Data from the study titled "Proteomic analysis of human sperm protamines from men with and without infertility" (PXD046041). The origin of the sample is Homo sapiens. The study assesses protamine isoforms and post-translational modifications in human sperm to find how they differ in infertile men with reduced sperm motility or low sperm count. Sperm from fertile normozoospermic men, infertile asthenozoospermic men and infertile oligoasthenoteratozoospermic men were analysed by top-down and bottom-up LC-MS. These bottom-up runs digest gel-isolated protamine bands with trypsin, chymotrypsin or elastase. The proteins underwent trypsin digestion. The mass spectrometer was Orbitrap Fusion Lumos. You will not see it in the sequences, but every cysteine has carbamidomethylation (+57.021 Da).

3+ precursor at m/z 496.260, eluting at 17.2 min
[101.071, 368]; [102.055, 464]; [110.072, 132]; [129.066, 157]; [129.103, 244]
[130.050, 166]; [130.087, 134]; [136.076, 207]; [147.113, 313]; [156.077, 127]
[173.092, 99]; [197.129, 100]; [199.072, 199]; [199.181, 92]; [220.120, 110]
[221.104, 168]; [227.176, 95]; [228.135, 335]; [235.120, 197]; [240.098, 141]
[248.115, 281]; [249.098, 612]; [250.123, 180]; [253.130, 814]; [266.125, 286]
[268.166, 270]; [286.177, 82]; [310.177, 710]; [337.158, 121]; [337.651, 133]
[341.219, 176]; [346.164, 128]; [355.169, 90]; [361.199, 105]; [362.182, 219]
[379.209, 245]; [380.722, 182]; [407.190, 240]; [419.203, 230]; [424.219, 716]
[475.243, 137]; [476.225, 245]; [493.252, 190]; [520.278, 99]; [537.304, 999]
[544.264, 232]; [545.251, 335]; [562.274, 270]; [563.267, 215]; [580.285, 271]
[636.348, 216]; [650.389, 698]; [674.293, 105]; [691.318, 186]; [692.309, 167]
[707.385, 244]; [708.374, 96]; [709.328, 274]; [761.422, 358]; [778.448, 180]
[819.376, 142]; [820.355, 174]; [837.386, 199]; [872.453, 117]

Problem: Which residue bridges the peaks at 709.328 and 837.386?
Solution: Gap of 128.058 observed, consistent with residue mass 128.059 for glutamine (Q).

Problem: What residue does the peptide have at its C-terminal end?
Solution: Lysine, symbol K.

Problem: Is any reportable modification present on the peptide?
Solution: Yes, the peptide has deamidation on Q7.

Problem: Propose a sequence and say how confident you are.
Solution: QHLGGSQ(+0.98)QLLNYK, 99%

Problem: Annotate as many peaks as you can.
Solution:
- 101.07: a1
- 110.07: immonium H
- 129.10: y1-H2O
- 130.09: y1-NH3
- 136.08: immonium Y
- 147.11: y1
- 199.18: internal LL-CO
- 227.18: internal LL
- 228.14: internal LN
- 248.12: b2-H2O
- 249.10: b2-NH3
- 266.13: b2
- 310.18: y2
- 341.22: internal LLN
- 346.16: b7-H2O(2+)
- 355.17: b7(2+)
- 361.20: b3-H2O
- 362.18: b3-NH3
- 379.21: b3
- 407.19: y3-NH3
- 424.22: y3
- 475.24: b5-H2O
- 476.23: b5-NH3
- 493.25: b5
- 520.28: y4-NH3
- 537.30: y4
- 562.27: b6-H2O
- 580.29: b6
- 650.39: y5
- 691.32: b7-H2O
- 709.33: b7
- 761.42: y6-NH3
- 778.45: y6
- 819.38: b8-H2O
- 820.36: b8-NH3
- 837.39: b8

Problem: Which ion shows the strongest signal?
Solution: m/z 537.304 is assigned as y4, that is, the last 4 residues (LNYK), charge 1+.

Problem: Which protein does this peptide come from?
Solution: Semenogelin-2 (SEMG2, Q02383), residues 98 to 110.